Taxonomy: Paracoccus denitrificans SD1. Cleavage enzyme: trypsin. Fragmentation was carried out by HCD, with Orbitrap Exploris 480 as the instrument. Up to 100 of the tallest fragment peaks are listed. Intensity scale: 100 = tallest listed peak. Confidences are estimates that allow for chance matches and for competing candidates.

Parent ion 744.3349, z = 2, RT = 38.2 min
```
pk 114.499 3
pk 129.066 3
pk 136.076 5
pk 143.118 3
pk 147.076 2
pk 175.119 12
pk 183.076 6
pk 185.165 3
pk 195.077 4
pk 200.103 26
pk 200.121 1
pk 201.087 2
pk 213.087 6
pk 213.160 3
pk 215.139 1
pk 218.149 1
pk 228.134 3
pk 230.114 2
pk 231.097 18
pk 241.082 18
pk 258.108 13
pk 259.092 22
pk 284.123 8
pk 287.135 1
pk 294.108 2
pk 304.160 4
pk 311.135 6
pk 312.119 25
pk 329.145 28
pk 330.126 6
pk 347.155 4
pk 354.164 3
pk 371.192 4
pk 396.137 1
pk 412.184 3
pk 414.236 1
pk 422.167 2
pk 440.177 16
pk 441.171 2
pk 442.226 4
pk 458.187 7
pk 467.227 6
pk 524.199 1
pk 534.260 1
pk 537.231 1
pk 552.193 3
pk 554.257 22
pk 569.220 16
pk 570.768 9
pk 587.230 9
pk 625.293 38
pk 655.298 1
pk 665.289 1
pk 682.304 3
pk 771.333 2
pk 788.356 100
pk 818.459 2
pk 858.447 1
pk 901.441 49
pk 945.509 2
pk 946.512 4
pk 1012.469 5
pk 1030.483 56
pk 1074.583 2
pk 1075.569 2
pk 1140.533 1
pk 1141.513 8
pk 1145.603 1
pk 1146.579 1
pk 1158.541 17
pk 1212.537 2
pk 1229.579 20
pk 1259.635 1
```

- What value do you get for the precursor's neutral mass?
  From (m/z − 1.00728) × 2 we get 1486.655 Da.

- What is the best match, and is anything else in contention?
  EEAQEIYASYER
Conf.: 0.99

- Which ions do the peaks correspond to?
  136.076 is Imm-Y, 175.119 is y1, 183.076 is int(EA-H2O), 200.103 is int(AQ), 201.087 is int(EA), 230.114 is int(QE-CO), 231.097 is a2, 241.082 is b2-H2O, 258.108 is int(QE), 259.092 is b2, 287.135 is y2-NH3, 304.160 is y2, 311.135 is int(EAQ-H2O), 312.119 is b3-H2O, 329.145 is int(EAQ), 330.126 is b3, 371.192 is int(QEI), 440.177 is b4-H2O, 442.226 is int(AQEI), 458.187 is b4, 467.227 is y3, 537.231 is y4-NH3, 554.257 is y4, 569.220 is b5-H2O, 570.768 is y9-H2O++, 587.230 is b5, 625.293 is y5, 682.304 is b6-H2O, 771.333 is y6-NH3, 788.356 is y6, 901.441 is y7, 1012.469 is y8-H2O, 1030.483 is y8, 1140.533 is y9-H2O, 1141.513 is y9-NH3, 1158.541 is y9, 1229.579 is y10

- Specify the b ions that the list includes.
  b2, b3, b4 and b5.

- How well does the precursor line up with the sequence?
  By calculation the m/z is 744.3361, which means an error of -1.6 ppm.

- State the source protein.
  ATP synthase subunit b (atpF, A1B616), residues 75 to 86.